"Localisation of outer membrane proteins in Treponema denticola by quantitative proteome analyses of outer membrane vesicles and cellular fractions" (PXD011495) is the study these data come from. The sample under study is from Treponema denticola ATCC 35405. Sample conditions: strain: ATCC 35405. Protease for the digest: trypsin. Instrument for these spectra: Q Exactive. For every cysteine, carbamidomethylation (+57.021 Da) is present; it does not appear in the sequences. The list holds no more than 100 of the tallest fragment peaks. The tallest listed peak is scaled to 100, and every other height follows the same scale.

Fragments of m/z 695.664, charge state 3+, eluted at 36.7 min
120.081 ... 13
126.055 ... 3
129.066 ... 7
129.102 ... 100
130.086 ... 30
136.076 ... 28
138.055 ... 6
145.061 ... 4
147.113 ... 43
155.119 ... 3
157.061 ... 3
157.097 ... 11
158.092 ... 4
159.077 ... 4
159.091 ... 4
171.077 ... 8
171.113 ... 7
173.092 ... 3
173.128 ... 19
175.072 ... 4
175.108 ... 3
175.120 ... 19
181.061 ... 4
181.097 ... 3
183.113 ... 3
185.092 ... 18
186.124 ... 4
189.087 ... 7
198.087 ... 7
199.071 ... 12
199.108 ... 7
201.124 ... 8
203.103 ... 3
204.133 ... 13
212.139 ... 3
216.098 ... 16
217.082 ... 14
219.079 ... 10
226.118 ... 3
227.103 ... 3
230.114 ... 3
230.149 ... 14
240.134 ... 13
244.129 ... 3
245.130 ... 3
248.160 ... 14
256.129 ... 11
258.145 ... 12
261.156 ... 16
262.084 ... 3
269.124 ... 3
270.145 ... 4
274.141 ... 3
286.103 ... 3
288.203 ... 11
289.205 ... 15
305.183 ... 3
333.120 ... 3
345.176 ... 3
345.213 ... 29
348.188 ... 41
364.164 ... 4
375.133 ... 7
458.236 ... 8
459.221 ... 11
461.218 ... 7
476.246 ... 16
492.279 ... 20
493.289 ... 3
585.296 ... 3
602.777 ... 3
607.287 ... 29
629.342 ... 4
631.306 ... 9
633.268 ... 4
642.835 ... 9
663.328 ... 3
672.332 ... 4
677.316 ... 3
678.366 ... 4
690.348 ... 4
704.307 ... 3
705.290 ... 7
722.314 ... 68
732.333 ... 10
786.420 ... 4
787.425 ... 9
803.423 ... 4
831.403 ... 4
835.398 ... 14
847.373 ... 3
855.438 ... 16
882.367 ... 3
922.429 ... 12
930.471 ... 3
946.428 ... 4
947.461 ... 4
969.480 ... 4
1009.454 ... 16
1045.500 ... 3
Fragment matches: 129.102: y1-H2O | 130.086: y1-NH3 | 147.113: y1 | 186.124: y2-H2O | 204.133: y2 | 212.139: b2-H2O | 230.114: y5-NH3²⁺ | 230.149: b2 | 240.134: int. SLG-H2O | 244.129: y3-NH3 | 258.145: int. SLG | 261.156: y3 | 345.176: int. SSLG | 348.188: y4 | 375.133: int. DMQ | 458.236: y5-H2O | 459.221: y5-NH3 | 476.246: y5 | 585.296: b6-H2O | 607.287: y6 | 633.268: y13-NH3²⁺ | 672.332: b7-H2O | 690.348: b7 | 704.307: y7-H2O | 705.290: y7-NH3 | 722.314: y7 | 803.423: b8 | 835.398: y8 | 922.429: y9 | 1009.454: y10
Matches:
  TKNTASSLGSESSLDMQSGGK: high, 99%
Formula: C82H141N25O36S
Theoretical neutral mass: 2083.9692 Da
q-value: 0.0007
Protein: Uncharacterized protein TP-0789 domain-containing protein (TDE_0468, Q73QH5)
Neutral mass: 2083.970 Da
Order not shown by the fragments: T1-K2, N3-S7, G9-E11